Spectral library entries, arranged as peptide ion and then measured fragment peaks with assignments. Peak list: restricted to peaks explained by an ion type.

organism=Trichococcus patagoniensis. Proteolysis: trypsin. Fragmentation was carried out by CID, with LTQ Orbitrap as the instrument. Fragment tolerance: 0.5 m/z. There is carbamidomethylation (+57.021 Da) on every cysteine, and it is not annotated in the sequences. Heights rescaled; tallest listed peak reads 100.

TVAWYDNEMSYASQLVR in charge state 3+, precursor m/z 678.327
add_peak(274.21, 15) [y2]
add_peak(387.34, 6) [y3]
add_peak(602.38, 28) [y5]
add_peak(640.49, 8) [y11-H2O++]
add_peak(707.13, 20) [y12++]
add_peak(716.15, 46) [b12++]
add_peak(779.48, 10) [y13-H2O++]
add_peak(916.66, 38) [y15++]
add_peak(929.75, 100) [b16++]
add_peak(1197.61, 5) [b10]
Match confidence: 0.99